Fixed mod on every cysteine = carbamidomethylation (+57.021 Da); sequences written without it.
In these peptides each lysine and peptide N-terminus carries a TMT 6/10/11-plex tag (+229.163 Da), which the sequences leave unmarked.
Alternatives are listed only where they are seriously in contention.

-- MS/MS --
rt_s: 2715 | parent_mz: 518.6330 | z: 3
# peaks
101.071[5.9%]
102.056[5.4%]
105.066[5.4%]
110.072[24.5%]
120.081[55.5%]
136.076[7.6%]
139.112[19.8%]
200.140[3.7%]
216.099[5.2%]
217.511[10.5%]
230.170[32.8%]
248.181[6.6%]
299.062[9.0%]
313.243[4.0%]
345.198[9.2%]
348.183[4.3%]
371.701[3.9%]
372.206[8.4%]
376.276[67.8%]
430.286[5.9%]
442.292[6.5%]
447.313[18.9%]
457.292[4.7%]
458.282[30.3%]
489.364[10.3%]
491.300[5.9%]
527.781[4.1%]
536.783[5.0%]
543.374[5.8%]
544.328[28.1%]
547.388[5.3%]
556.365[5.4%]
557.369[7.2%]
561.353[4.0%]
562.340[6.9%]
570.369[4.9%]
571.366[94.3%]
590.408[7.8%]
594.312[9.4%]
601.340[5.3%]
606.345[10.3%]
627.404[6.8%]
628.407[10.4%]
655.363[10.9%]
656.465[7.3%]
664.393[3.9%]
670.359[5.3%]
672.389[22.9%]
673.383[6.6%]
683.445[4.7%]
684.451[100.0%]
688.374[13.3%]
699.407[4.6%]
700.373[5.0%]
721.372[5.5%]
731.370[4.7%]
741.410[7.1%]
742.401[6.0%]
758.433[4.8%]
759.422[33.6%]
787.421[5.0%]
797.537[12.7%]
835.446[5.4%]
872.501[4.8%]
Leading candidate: LEESFETLK, 0.99
Modifications: only the fixed ones; Molecular formula: C65[13C]8H118N12[15N]2O22; Mass error: +1.1 ppm; Bond coverage: 6 of 8; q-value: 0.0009; Taxon: Rattus norvegicus; Observed mass: 1552.877 Da
What each peak is: 376.276 y1+, 489.364 y2+, 590.408 y3+, 601.340 b3+, 688.374 b4+, 835.446 b5+, 670.359 b4-H2O+, 102.056 imm(E), 120.081 imm(F), 230.170 whole tag

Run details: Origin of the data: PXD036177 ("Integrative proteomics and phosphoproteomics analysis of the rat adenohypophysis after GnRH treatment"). Sample source (organism): Rattus norvegicus. The sample: material: adenohypophysis; multiplexed conditions: negative control and GnRH (gonadorelin) treated. The sample was digested using trypsin. How were the spectra acquired? On Q Exactive HF, using HCD.